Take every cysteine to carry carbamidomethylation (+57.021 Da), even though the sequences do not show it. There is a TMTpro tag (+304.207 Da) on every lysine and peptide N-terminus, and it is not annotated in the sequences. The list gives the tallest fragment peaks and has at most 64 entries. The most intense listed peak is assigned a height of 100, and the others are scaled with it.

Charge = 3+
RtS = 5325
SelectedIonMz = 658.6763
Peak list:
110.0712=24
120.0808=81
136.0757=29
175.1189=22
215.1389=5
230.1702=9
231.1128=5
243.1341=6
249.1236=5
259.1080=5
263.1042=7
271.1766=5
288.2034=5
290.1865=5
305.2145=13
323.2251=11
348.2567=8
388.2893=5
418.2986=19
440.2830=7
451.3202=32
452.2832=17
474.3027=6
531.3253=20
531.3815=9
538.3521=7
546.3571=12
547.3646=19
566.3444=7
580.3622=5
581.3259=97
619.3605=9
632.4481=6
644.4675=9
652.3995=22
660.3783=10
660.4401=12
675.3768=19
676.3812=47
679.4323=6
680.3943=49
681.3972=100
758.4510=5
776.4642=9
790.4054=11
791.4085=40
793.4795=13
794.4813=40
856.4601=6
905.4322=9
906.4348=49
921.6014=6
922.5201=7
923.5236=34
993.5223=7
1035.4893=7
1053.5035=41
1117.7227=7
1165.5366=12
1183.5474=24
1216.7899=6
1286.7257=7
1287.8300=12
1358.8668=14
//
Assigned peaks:
ion	m/z
y1	175.1189
y2	288.2034
y4	474.3027
y5	531.3253
y7	675.3768
y8	790.4054
y9	905.4322
b1	452.2832
b2	581.3259
b3	680.3943
b4	793.4795
b5	922.5201
y2-NH3	271.1766
a3	652.3995
imm(F)	120.0808
tag ion	305.2145
Likeliest peptide: FEVIEFDDGSGSVLR, probability 99%
PTMs: only the fixed ones
Chemical formula: C82[13C]7H137N19[15N]2O29
Calculated monoisotopic mass: 1973.0067 Da
Mass error: +0.2 ppm
From protein: protein-tyrosine-phosphatase (Ptprd, A0ABK0LD14)
Protein positions: 76-90
Protein's organism: Rattus norvegicus
Measured neutral mass: 1973.007 Da

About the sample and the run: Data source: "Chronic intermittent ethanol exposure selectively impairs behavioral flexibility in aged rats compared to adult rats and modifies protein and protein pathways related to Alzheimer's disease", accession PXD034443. Sample organism: Rattus norvegicus. Experimental condition: material: hippocampus; time: young adult (8 weeks old at start); tmt mix: ethanol gavage and water gavage rats; fraction: 19. Digestion enzyme: trypsin. Note that the instrument was Q Exactive HF.